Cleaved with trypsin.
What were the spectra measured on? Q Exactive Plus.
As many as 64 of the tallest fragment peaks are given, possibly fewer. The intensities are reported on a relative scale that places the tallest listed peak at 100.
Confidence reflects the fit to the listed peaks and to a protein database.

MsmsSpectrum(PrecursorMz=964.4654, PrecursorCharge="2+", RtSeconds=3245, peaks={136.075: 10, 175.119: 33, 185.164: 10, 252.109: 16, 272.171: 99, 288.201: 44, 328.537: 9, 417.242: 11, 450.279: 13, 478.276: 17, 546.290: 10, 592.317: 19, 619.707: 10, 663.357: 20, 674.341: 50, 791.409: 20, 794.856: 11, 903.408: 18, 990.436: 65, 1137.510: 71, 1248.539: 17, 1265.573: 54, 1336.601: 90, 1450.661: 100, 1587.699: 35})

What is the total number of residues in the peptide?
16 residues long.

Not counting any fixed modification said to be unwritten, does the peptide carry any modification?
Modifications to report: none.

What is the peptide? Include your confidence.
VLQHNAQFSNDQEEIR
Confidence in the match: 99%

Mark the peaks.
ion	m/z
y1	175.119
a2	185.164
internal HN	252.109
y2	288.201
y3	417.242
a4	450.279
b4	478.276
y4	546.290
b5	592.317
b6	663.357
y5	674.341
b7	791.409
y7	903.408
y8	990.436
y9	1137.510
y10-NH3	1248.539
y10	1265.573
y11	1336.601
y12	1450.661
y13	1587.699